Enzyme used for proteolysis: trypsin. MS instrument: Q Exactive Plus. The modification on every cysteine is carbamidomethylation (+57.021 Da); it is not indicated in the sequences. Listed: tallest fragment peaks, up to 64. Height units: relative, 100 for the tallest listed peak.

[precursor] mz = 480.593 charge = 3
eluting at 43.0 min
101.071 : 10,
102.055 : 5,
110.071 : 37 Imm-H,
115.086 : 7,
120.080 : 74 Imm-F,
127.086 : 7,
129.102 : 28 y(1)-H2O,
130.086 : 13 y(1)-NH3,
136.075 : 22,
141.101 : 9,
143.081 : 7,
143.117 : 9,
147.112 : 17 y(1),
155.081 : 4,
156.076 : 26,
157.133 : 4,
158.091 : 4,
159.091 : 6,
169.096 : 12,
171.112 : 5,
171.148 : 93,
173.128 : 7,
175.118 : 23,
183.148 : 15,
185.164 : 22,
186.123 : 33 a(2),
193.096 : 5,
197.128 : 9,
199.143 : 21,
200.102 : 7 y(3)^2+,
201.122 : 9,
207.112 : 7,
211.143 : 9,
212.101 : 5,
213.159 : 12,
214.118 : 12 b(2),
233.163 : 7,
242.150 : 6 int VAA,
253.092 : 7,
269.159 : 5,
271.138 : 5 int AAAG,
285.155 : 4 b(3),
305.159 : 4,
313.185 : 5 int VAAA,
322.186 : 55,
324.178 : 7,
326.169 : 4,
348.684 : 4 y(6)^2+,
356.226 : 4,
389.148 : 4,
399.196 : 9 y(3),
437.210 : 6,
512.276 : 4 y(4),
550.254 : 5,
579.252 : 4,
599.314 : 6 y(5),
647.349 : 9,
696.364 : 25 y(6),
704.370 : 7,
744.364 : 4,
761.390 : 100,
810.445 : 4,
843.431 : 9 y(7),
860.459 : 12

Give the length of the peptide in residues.
The peptide is 14 residues long.

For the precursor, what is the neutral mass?
In daltons, 1438.757, from (m/z − 1.00728) × 3.

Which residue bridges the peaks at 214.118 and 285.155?
The separation is 71.037, consistent with alanine (A) at residue mass 71.037.

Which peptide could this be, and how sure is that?
#1 NVAAAGLFPSLHDK (99%)

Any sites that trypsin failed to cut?
Missed sites: 0.

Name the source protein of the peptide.
Uncharacterized protein (PHATRDRAFT_43302, B7FRT1), residues 473 to 486.